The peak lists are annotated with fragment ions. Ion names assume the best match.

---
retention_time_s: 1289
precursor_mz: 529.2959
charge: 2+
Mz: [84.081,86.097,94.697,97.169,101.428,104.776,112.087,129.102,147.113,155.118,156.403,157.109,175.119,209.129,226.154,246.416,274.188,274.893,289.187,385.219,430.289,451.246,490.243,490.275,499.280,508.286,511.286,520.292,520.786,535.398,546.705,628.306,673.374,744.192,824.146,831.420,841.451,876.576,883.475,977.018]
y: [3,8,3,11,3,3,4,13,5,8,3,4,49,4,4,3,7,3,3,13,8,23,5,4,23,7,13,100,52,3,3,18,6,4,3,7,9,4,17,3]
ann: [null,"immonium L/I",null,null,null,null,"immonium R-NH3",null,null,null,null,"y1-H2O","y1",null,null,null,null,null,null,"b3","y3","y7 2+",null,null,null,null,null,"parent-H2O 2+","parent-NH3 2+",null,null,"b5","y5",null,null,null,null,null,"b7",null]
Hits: {"RLDQDVRR": "80%", "none of these": "20%"}
Measured neutral mass: 1056.577 Da

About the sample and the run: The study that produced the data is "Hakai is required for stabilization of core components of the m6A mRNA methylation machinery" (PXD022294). organism=Drosophila melanogaster. Conditions of this sample: strain: S2R+; material: cells; genotype: control knockdown (lacZ dsRNA). Cleavage enzyme: trypsin. For these measurements the instrument was Q Exactive Plus and fragmentation was done by HCD.